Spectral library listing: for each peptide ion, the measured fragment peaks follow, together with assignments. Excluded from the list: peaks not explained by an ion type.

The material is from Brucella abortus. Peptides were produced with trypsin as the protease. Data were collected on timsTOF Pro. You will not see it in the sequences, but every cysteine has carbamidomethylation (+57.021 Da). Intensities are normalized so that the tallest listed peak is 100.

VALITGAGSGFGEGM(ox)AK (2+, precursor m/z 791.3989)
284.1953 50 b3
369.2853 29 a4
397.2776 41 b4
498.3231 19 b5
555.3497 18 b6
608.2677 22 y6
626.3898 19 b7
732.8642 15 y16-H2O++
755.3453 17 y7
812.3523 63 y8
899.3947 16 y9
956.4146 78 y10
1027.4564 64 y11
1084.4761 100 y12
1185.5269 73 y13
1581.7861 49 prec
Conf.: 99%